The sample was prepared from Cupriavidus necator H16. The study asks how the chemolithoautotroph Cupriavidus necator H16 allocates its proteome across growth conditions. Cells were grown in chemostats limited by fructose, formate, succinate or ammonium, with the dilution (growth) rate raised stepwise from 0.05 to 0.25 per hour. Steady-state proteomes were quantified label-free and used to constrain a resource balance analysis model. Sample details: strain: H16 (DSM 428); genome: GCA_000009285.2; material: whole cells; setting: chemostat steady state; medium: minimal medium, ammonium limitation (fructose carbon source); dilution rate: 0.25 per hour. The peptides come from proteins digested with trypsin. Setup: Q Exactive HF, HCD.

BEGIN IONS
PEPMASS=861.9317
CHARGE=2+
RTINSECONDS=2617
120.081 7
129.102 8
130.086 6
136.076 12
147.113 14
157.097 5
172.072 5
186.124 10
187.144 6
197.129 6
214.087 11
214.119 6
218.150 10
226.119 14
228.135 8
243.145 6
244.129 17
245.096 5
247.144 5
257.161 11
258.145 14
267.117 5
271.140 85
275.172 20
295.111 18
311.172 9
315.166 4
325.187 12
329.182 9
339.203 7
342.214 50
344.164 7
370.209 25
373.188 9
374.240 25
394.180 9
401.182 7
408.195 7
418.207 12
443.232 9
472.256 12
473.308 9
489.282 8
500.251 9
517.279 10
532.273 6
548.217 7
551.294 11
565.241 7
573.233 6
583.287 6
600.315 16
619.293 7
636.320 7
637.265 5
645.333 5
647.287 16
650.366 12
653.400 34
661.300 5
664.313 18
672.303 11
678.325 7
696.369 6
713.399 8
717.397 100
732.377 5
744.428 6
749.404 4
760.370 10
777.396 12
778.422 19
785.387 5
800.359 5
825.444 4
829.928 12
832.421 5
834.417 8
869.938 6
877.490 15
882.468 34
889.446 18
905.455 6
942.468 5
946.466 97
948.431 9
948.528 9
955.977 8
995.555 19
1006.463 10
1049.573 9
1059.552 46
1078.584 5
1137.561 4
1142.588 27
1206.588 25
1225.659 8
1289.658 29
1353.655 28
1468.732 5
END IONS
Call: VGNVFM(ox)IGGDPM(ox)VVQK
Match confidence: near certain, 99%
Theoretical neutral mass: 1721.8481 Da
Error: +0.5 ppm
Intensity explained: 73%
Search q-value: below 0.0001
Neutral mass: 1721.849 Da
Order not fixed by the main ion series: V1-G2, P11-M12
Annotated peaks:
- 120.08: Imm-F
- 129.10: a2
- 130.09: y1-NH3
- 147.11: y1
- 157.10: b2
- 172.07: int(GN)
- 186.12: int(NV-CO)
- 214.12: int(NV)
- 228.14: int(VQ)
- 243.15: a3
- 245.10: int(PM(ox))
- 247.14: int(VF)
- 257.16: y2-H2O
- 258.15: y2-NH3
- 267.12: int(FM(ox)-CO)
- 271.14: b3
- 275.17: y2
- 295.11: int(FM(ox))
- 342.21: a4
- 344.16: int(PM(ox)V)
- 370.21: b4
- 374.24: y3
- 394.18: int(VFM(ox))
- 408.20: int(FM(ox)I)
- 418.21: int(GNVF)
- 443.23: int(PM(ox)VV)
- 473.31: y4
- 489.28: a5
- 500.25: b5-NH3
- 517.28: b5
- 600.32: b6-CH4SO
- 636.32: a6
- 647.29: b6-NH3
- 653.40: y6-CH4SO
- 664.31: b6
- 713.40: b7-CH4SO
- 717.40: y6
- 749.40: a7
- 760.37: b7-NH3
- 777.40: b7
- 825.44: y8-CH4SO
- 829.93: parent-CH4SO 2+
- 832.42: y7
- 834.42: b8
- 882.47: y9-CH4SO
- 889.45: y8
- 942.47: b10-CH4SO
- 946.47: y9
- 995.56: y10-CH4SO
- 1006.46: b10
- 1059.55: y10
- 1142.59: y11-CH4SO
- 1206.59: y11
- 1289.66: y12-CH4SO
- 1353.66: y12